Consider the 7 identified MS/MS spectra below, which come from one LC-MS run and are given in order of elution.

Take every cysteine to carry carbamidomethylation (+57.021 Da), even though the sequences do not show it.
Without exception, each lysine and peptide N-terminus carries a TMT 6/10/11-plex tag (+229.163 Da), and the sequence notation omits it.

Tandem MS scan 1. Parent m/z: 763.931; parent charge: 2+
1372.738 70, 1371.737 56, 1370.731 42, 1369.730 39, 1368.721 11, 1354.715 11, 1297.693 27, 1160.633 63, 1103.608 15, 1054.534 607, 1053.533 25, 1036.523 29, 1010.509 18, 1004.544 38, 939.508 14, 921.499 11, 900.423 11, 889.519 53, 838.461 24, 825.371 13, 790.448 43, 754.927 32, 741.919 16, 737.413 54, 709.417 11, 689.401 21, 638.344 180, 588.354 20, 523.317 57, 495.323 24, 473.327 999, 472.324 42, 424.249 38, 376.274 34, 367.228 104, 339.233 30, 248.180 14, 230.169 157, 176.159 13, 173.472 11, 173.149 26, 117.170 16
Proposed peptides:
  HGVDVTTDPK	high, 99%
Molecular formula: C61[13C]8H113N15[15N]2O21; Taxon: Chaetomium thermophilum; Observed mass: 1525.847 Da
Annotation:
1372.738 70 none, 1371.737 56 none, 1370.731 42 none, 1369.730 39 none, 1368.721 11 none, 1354.715 11 none, 1297.693 27 none, 1160.633 63 y9, 1103.608 15 y8, 1054.534 607 b8, 1053.533 25 none, 1036.523 29 b8-H2O, 1010.509 18 none, 1004.544 38 y7, 939.508 14 b7, 921.499 11 b7-H2O, 900.423 11 none, 889.519 53 y6, 838.461 24 b6, 825.371 13 none, 790.448 43 y5, 754.927 32 precursor-H2O++, 741.919 16 none, 737.413 54 b5, 709.417 11 a5, 689.401 21 y4, 638.344 180 b4, 588.354 20 y3, 523.317 57 b3, 495.323 24 a3, 473.327 999 y2, 472.324 42 none, 424.249 38 b2, 376.274 34 y1, 367.228 104 b1, 339.233 30 a1, 248.180 14 none, 230.169 157 cleaved tag, 176.159 13 none, 173.472 11 none, 173.149 26 none, 117.170 16 none

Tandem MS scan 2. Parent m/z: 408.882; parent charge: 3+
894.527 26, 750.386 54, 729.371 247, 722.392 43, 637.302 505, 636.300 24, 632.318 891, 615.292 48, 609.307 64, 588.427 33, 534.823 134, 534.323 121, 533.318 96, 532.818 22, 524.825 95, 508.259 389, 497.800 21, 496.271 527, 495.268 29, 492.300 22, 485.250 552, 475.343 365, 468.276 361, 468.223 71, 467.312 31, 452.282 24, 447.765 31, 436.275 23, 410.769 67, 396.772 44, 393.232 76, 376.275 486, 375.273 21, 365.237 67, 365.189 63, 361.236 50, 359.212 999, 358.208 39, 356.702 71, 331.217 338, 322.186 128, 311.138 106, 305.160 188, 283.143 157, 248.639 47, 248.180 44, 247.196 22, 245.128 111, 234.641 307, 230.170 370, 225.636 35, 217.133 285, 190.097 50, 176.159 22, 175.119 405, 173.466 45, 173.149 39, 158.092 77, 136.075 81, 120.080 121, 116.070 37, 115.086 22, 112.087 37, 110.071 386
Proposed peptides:
  EHPFYFR	high, 99%
Molecular formula: C57[13C]4H82N13[15N]O13; Taxon: Chaetomium thermophilum; Observed mass: 1223.624 Da
Annotation:
894.527 26 none, 750.386 54 none, 729.371 247 y5, 722.392 43 none, 637.302 505 none, 636.300 24 none, 632.318 891 y4, 615.292 48 y4-NH3, 609.307 64 none, 588.427 33 none, 534.823 134 none, 534.323 121 none, 533.318 96 none, 532.818 22 none, 524.825 95 none, 508.259 389 none, 497.800 21 none, 496.271 527 b2, 495.268 29 none, 492.300 22 none, 485.250 552 y3, 475.343 365 none, 468.276 361 a2, 468.223 71 y3-NH3, 467.312 31 none, 452.282 24 none, 447.765 31 none, 436.275 23 none, 410.769 67 none, 396.772 44 none, 393.232 76 none, 376.275 486 none, 375.273 21 none, 365.237 67 none, 365.189 63 y5++, 361.236 50 none, 359.212 999 b1, 358.208 39 none, 356.702 71 none, 331.217 338 a1, 322.186 128 y2, 311.138 106 int FY, 305.160 188 y2-NH3, 283.143 157 int FY-CO, 248.639 47 b2++, 248.180 44 none, 247.196 22 none, 245.128 111 int PF, 234.641 307 none, 230.170 370 cleaved tag, 225.636 35 none, 217.133 285 int PF-CO, 190.097 50 none, 176.159 22 none, 175.119 405 y1, 173.466 45 none, 173.149 39 none, 158.092 77 y1-NH3, 136.075 81 Y immonium, 120.080 121 F immonium, 116.070 37 none, 115.086 22 none, 112.087 37 R-NH3 immonium, 110.071 386 H immonium

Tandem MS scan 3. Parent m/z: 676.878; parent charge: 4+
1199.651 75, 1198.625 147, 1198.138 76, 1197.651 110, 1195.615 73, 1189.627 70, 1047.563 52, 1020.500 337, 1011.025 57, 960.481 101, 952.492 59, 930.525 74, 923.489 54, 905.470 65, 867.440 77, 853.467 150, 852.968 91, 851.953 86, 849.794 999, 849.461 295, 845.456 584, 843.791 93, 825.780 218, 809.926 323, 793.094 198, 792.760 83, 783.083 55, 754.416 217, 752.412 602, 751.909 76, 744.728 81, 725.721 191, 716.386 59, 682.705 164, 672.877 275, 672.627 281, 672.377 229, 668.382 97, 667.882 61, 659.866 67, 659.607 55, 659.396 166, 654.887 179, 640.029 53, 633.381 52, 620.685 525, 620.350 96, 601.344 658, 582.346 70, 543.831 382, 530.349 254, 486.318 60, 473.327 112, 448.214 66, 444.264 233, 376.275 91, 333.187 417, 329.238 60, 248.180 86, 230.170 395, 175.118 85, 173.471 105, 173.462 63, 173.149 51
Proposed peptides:
  VDKGLDDWKDGEEGPK	high, 99%
Molecular formula: C109[13C]16H198N24[15N]4O37; Taxon: Chaetomium thermophilum; Observed mass: 2703.483 Da
Annotation:
1199.651 75 none, 1198.625 147 none, 1198.138 76 none, 1197.651 110 none, 1195.615 73 none, 1189.627 70 none, 1047.563 52 none, 1020.500 337 none, 1011.025 57 none, 960.481 101 y7, 952.492 59 y13++, 930.525 74 b10++, 923.489 54 none, 905.470 65 none, 867.440 77 y11++, 853.467 150 none, 852.968 91 none, 851.953 86 none, 849.794 999 none, 849.461 295 none, 845.456 584 y6, 843.791 93 none, 825.780 218 none, 809.926 323 y10++, 793.094 198 y15+++ 13C, 792.760 83 y15+++, 783.083 55 none, 754.416 217 y14+++, 752.412 602 y9++, 751.909 76 none, 744.728 81 b14+++, 725.721 191 b13+++, 716.386 59 int WKDG, 682.705 164 b12+++, 672.877 275 precursor-NH3++++ 13C, 672.627 281 precursor-NH3++++, 672.377 229 precursor-H2O++++, 668.382 97 none, 667.882 61 none, 659.866 67 none, 659.607 55 none, 659.396 166 y4, 654.887 179 none, 640.029 53 none, 633.381 52 none, 620.685 525 b10+++, 620.350 96 none, 601.344 658 b7++, 582.346 70 b9+++, 543.831 382 b6++, 530.349 254 y3, 486.318 60 b5++, 473.327 112 y2, 448.214 66 none, 444.264 233 b2, 376.275 91 y1, 333.187 417 none, 329.238 60 b1, 248.180 86 none, 230.170 395 cleaved tag, 175.118 85 none, 173.471 105 none, 173.462 63 none, 173.149 51 none

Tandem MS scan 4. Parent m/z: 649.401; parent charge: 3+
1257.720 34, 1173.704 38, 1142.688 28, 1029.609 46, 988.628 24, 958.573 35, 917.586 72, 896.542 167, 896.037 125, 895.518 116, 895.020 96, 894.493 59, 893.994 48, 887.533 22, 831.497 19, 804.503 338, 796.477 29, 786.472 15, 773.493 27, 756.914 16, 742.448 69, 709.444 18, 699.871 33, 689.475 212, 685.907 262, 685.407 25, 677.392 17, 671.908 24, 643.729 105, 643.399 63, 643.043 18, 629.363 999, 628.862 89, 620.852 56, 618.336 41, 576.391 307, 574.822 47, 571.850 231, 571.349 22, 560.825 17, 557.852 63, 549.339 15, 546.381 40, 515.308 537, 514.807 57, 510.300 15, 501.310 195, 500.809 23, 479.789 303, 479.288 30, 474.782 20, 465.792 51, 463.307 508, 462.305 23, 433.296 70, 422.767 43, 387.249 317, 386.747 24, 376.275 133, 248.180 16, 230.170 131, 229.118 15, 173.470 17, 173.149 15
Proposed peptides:
  KADANAIDLISK	high, 99%
Molecular formula: C78[13C]12H155N18[15N]3O25; Taxon: Chaetomium thermophilum; Observed mass: 1945.181 Da
Annotation:
1257.720 34 b8, 1173.704 38 y9, 1142.688 28 b7, 1029.609 46 b6, 988.628 24 y7, 958.573 35 b5, 917.586 72 y6, 896.542 167 none, 896.037 125 none, 895.518 116 none, 895.020 96 none, 894.493 59 none, 893.994 48 none, 887.533 22 none, 831.497 19 none, 804.503 338 y5, 796.477 29 none, 786.472 15 none, 773.493 27 b3, 756.914 16 none, 742.448 69 b10++, 709.444 18 none, 699.871 33 none, 689.475 212 y4, 685.907 262 b9++, 685.407 25 none, 677.392 17 b9-NH3++, 671.908 24 none, 643.729 105 precursor-NH3+++, 643.399 63 precursor-H2O+++, 643.043 18 none, 629.363 999 b8++, 628.862 89 none, 620.852 56 b8-NH3++, 618.336 41 none, 576.391 307 y3, 574.822 47 none, 571.850 231 b7++, 571.349 22 none, 560.825 17 none, 557.852 63 none, 549.339 15 none, 546.381 40 none, 515.308 537 b6++, 514.807 57 none, 510.300 15 none, 501.310 195 none, 500.809 23 none, 479.789 303 b5++, 479.288 30 none, 474.782 20 none, 465.792 51 none, 463.307 508 y2, 462.305 23 none, 433.296 70 none, 422.767 43 b4++, 387.249 317 b3++, 386.747 24 none, 376.275 133 y1, 248.180 16 none, 230.170 131 cleaved tag, 229.118 15 int ID, 173.470 17 none, 173.149 15 none

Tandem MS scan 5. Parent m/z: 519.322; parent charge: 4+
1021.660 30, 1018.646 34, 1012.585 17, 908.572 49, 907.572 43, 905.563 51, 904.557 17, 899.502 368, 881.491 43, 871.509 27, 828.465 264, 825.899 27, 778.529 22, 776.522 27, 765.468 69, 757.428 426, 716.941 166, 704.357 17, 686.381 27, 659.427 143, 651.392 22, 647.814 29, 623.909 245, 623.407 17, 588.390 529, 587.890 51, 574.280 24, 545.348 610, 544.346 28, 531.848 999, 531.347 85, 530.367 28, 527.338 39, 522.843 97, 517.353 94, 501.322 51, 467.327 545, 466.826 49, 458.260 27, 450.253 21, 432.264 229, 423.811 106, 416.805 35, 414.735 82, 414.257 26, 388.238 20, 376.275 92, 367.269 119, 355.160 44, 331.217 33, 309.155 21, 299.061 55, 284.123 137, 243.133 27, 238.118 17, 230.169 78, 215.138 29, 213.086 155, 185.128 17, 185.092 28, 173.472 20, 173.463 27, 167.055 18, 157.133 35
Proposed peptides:
  TTIPDAAIESIKK	high, 99%
Molecular formula: C85[13C]12H167N18[15N]3O27; Taxon: Chaetomium thermophilum; Observed mass: 2073.259 Da
Annotation:
1021.660 30 none, 1018.646 34 none, 1012.585 17 b8, 908.572 49 none, 907.572 43 none, 905.563 51 none, 904.557 17 none, 899.502 368 b7, 881.491 43 b7-H2O, 871.509 27 a7, 828.465 264 b6, 825.899 27 none, 778.529 22 none, 776.522 27 none, 765.468 69 y10++, 757.428 426 b5, 716.941 166 y9++, 704.357 17 none, 686.381 27 none, 659.427 143 y8++, 651.392 22 none, 647.814 29 none, 623.909 245 y7++, 623.407 17 none, 588.390 529 y6++, 587.890 51 none, 574.280 24 none, 545.348 610 b3, 544.346 28 none, 531.848 999 y5++, 531.347 85 none, 530.367 28 none, 527.338 39 b3-H2O, 522.843 97 y5-H2O++, 517.353 94 a3, 501.322 51 none, 467.327 545 y4++, 466.826 49 none, 458.260 27 none, 450.253 21 none, 432.264 229 b2, 423.811 106 y3++, 416.805 35 none, 414.735 82 none, 414.257 26 b2-H2O, 388.238 20 none, 376.275 92 y1, 367.269 119 y2++, 355.160 44 int PDAA, 331.217 33 b1, 309.155 21 none, 299.061 55 none, 284.123 137 int PDA, 243.133 27 int IE, 238.118 17 none, 230.169 78 cleaved tag, 215.138 29 int TI, 213.086 155 int PD, 185.128 17 int AI, 185.092 28 int PD-CO, 173.472 20 none, 173.463 27 none, 167.055 18 none, 157.133 35 int AI-CO

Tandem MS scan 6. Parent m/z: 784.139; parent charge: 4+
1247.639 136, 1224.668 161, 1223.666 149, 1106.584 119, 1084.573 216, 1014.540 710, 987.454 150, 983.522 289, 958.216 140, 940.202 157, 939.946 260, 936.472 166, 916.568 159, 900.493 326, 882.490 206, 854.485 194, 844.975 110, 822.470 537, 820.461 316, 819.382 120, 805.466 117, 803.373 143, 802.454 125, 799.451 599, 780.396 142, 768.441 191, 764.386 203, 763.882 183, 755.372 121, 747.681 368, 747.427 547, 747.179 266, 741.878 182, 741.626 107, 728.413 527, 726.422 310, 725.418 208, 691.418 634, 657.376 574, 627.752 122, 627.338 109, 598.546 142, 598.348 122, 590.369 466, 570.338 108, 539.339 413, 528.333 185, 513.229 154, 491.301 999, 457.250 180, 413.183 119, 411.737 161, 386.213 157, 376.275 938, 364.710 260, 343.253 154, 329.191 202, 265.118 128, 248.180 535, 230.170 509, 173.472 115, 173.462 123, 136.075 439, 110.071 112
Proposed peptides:
  GLQEAATNPDSNVSCIYTYETVDK	high, 99%
Molecular formula: C129[13C]8H215N31[15N]2O48S; Taxon: Chaetomium thermophilum; Observed mass: 3132.527 Da
Annotation:
1247.639 136 y8, 1224.668 161 none, 1223.666 149 none, 1106.584 119 none, 1084.573 216 y7, 1014.540 710 b8, 987.454 150 none, 983.522 289 y6, 958.216 140 none, 940.202 157 none, 939.946 260 none, 936.472 166 none, 916.568 159 none, 900.493 326 b7, 882.490 206 b7-H2O, 854.485 194 none, 844.975 110 none, 822.470 537 none, 820.461 316 y5, 819.382 120 none, 805.466 117 none, 803.373 143 none, 802.454 125 y5-H2O, 799.451 599 b6, 780.396 142 none, 768.441 191 none, 764.386 203 none, 763.882 183 none, 755.372 121 none, 747.681 368 none, 747.427 547 none, 747.179 266 none, 741.878 182 none, 741.626 107 none, 728.413 527 b5, 726.422 310 none, 725.418 208 none, 691.418 634 y4, 657.376 574 b4, 627.752 122 none, 627.338 109 none, 598.546 142 none, 598.348 122 none, 590.369 466 y3, 570.338 108 none, 539.339 413 none, 528.333 185 b3, 513.229 154 int PDSNV, 491.301 999 y2, 457.250 180 none, 413.183 119 none, 411.737 161 none, 386.213 157 none, 376.275 938 y1, 364.710 260 none, 343.253 154 none, 329.191 202 none, 265.118 128 int YT, 248.180 535 none, 230.170 509 cleaved tag, 173.472 115 none, 173.462 123 none, 136.075 439 Y immonium, 110.071 112 none

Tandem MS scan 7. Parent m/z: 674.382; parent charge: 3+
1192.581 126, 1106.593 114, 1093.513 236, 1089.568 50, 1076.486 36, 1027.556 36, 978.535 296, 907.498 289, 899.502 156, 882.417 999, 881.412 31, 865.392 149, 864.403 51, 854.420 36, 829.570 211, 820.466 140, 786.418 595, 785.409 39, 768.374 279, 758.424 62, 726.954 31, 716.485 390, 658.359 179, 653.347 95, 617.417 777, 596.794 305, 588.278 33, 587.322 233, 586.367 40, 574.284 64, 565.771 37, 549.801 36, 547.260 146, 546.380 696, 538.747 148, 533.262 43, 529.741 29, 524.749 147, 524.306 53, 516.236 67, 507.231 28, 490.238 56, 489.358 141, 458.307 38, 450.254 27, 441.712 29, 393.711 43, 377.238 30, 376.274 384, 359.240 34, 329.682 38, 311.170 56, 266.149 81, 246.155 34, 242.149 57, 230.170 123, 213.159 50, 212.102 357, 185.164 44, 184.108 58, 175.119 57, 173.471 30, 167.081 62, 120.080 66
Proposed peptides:
  FFEDNPNVLVAGIK	fairly high, 90%
Molecular formula: C89[13C]8H151N19[15N]2O25; Taxon: Chaetomium thermophilum; Observed mass: 2020.124 Da
Annotation:
1192.581 126 b8, 1106.593 114 none, 1093.513 236 b7, 1089.568 50 none, 1076.486 36 b7-NH3, 1027.556 36 none, 978.535 296 none, 907.498 289 none, 899.502 156 none, 882.417 999 b5, 881.412 31 none, 865.392 149 b5-NH3, 864.403 51 b5-H2O, 854.420 36 a5, 829.570 211 y6, 820.466 140 none, 786.418 595 none, 785.409 39 none, 768.374 279 b4, 758.424 62 none, 726.954 31 none, 716.485 390 y5, 658.359 179 none, 653.347 95 b3, 617.417 777 y4, 596.794 305 none, 588.278 33 none, 587.322 233 none, 586.367 40 none, 574.284 64 none, 565.771 37 none, 549.801 36 none, 547.260 146 none, 546.380 696 y3, 538.747 148 none, 533.262 43 none, 529.741 29 none, 524.749 147 none, 524.306 53 b2, 516.236 67 none, 507.231 28 none, 490.238 56 none, 489.358 141 y2, 458.307 38 none, 450.254 27 none, 441.712 29 none, 393.711 43 none, 377.238 30 b1, 376.274 384 y1, 359.240 34 none, 329.682 38 none, 311.170 56 int PNV, 266.149 81 none, 246.155 34 none, 242.149 57 int AGI, 230.170 123 cleaved tag, 213.159 50 int VL, 212.102 357 int NP, 185.164 44 int VL-CO, 184.108 58 int NP-CO, 175.119 57 none, 173.471 30 none, 167.081 62 none, 120.080 66 F immonium

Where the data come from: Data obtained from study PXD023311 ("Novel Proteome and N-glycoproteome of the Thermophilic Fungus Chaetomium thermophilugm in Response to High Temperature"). The sample was prepared from Thermochaetoides thermophila. Experimental condition: strain: CGMCC 3.17990; material: mycelium; medium: CCM medium; time: 3 days growth; temperature: 30, 50 and 55 °C mixed in one TMT set; fraction: 10. The digestion used trypsin. Recorded with HCD fragmentation (instrument: Q Exactive Plus).